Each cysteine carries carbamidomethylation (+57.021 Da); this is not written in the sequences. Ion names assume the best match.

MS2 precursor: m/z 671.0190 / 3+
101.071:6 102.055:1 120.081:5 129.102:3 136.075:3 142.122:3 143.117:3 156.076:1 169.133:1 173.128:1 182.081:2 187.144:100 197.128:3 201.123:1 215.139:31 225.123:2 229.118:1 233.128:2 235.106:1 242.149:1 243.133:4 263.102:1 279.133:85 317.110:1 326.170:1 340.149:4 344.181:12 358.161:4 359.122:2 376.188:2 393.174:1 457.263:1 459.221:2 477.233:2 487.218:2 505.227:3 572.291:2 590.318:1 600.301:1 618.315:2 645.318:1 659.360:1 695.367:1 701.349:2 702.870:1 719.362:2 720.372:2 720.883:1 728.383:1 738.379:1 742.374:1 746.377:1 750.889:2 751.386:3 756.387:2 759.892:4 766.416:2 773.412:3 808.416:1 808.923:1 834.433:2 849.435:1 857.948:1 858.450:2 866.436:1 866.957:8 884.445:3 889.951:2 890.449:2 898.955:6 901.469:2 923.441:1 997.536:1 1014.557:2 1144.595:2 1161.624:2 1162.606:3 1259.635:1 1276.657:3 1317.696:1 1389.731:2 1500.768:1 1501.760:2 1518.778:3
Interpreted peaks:
ion	m/z
a2	187.144
y2	279.133
b2	215.139
b3	344.181
b15++	866.957
y15++	898.955
immonium Q	101.071
immonium F	120.081
int EID-H2O	340.149
int IE	243.133
int EID	358.161
b2-H2O	197.128
int EIDF	505.227
immonium Y	136.075
int IDF	376.188
y1	182.081
y15-NH3++	890.449
b5	572.291
int IE-H2O	225.123
y12++	720.372
b15-NH3++	858.450
y15-H2O++	889.951
y14++	834.433
b6	719.362
b13++	766.416
b6-H2O	701.349
int SI-CO	173.128
int DF	263.102
b4	457.263
int SI	201.123
int DSN	317.110
y3	393.174
int ID	229.118
b3-H2O	326.170
b15-H2O++	857.948
int DF-CO	235.106
int LQ	242.149
immonium E	102.055
y8	923.441
Match: TIEIDFLQKKSIDSNPY
Confidence in the match: 99%
Mods: none | Calculated mass: 2010.0310 Da | Precursor mass error: +2.1 ppm | Source protein: Vesicle-fusing ATPase (NSF, P46459) | Location: 96-112 | Precursor neutral mass: 2010.035 Da | Order not shown by the fragments: T1-I2, L7-K9, K10-D13

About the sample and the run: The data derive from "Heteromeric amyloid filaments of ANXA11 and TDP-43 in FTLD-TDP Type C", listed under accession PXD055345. Source organism: Homo sapiens. Sample details: material: prefrontal cortex, sarkosyl-insoluble filament extract; clinical group: FTLD-TDP type C; extract: sarkosyl-insoluble, chymotrypsin digest; fraction: 4. Proteins were subjected to digestion with chymotrypsin. Peptides were fragmented with HCD and the spectra were recorded on Q Exactive Plus.